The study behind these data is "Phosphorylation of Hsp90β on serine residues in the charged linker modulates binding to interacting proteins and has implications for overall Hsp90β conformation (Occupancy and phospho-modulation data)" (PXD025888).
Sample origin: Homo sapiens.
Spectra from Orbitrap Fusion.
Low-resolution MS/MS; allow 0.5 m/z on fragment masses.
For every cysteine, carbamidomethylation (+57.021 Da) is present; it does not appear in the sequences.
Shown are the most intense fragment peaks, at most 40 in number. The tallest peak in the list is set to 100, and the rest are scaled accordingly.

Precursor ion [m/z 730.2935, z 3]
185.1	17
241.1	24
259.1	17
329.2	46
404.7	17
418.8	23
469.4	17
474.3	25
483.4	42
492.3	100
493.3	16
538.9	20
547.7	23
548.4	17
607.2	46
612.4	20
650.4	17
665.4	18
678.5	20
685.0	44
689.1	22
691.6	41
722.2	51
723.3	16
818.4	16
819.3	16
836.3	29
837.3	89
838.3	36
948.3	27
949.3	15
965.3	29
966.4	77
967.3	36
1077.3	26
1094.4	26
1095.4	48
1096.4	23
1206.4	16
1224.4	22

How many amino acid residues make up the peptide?
18 residues.

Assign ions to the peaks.
y1	185.1
y3	329.2
b7++	418.8
y4-H2O or b8-H2O++	474.3
b8++	483.4
y4	492.3
y4 M+1	493.3
b9-H2O++	538.9
b9++	547.7
y9++	548.4
y5	607.2
b10++	612.4
b5	650.4
y17+++	685.0
y6	722.2
y6 M+1	723.3
b7-H2O	818.4
b7	836.3
y7	837.3
y7 M+1	838.3
b8-NH3 or y8-H2O	948.3
b8	965.3
y8	966.4
y8 M+1	967.3
b9	1094.4
y9	1095.4
y9 M+1	1096.4
y10-H2O or b10-NH3	1206.4
y10	1224.4

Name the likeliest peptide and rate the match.
K[Label:13C(6)15N(2)]FNHDGEEEEEDDDYGSR[Label:13C(6)15N(4)]
Estimated confidence: very strong
Lower-ranked matches: none

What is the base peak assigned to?
m/z: 492.3 | Ion: y4 | Description: the last 4 residues (YGSR), charge 1+